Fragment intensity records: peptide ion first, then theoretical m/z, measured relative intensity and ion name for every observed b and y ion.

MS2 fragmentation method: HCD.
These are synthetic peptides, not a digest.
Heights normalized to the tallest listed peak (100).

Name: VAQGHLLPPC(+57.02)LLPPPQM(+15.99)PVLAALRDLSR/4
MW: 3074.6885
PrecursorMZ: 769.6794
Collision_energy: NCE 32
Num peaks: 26
171.1128 5 b(2)
175.1190 9 y(1)
299.1714 2 b(3)
375.2350 11 y(3)
408.7400 17 b(8)++
457.2664 8 b(9)++
493.2518 4 b(5)
528.2960 7 y(14)+++
537.2817 25 b(10)++
560.6469 28 y(15)+++
592.9978 75 y(16)+++
593.8237 18 b(11)++
605.8669 3 y(11)++
606.3358 14 b(6)
650.3657 4 b(12)++
679.3846 2 y(12)++
719.4199 79 b(7)
786.4326 4 y(21)+++
791.9403 13 y(14)++
816.4727 5 b(8)
840.4667 22 y(15)++
888.9931 100 y(16)++
945.5351 3 y(17)++
1073.5560 13 b(10)
1186.6401 8 b(11)
1299.7242 9 b(12)

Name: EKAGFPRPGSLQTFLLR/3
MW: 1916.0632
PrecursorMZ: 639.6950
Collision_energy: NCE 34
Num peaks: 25
175.1190 9 y(1)
258.1448 3 b(2)
288.2030 1 y(2)
329.1819 5 b(3)
386.2034 1 b(4)
401.2871 2 y(3)
533.2719 1 b(5)
548.3555 3 y(4)
566.3297 2 y(10)++
570.8116 1 b(11)++
644.3802 2 y(11)++
649.4032 8 y(5)
692.9066 43 y(12)++
766.4408 9 y(13)++
777.4617 5 y(6)
794.9515 46 y(14)++
815.4410 1 b(15)++
830.4701 100 y(15)++
883.4785 1 b(8)
890.5458 1 y(7)
894.5176 1 y(16)++
940.4999 1 b(9)
977.5778 1 y(8)
1034.5994 1 y(9)
1131.6521 10 y(10)

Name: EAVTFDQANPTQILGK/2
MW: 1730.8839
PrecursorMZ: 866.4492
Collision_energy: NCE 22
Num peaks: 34
147.1128 8 y(1)
201.0870 32 b(2)
204.1343 90 y(2)
300.1554 31 b(3)
317.2183 70 y(3)
401.2031 28 b(4)
430.3024 47 y(4)
535.3036 1 y(10)++
548.2715 15 b(5)
558.3610 11 y(5)
592.8171 3 y(11)++
659.4086 5 y(6)
663.2985 15 b(6)
666.3513 9 y(12)++
716.8752 57 y(13)++
756.4614 100 y(7)
766.4094 25 y(14)++
791.3570 13 b(7)
801.9279 2 y(15)++
862.3941 23 b(8)
870.5043 67 y(8)
941.5414 40 y(9)
976.4371 22 b(9)
1069.6000 20 y(10)
1073.4899 1 b(10)
1174.5375 2 b(11)
1184.6270 47 y(11)
1302.5961 7 b(12)
1331.6954 27 y(12)
1415.6802 12 b(13)
1432.7430 24 y(13)
1528.7642 13 b(14)
1531.8115 1 y(14)
1585.7856 2 b(15)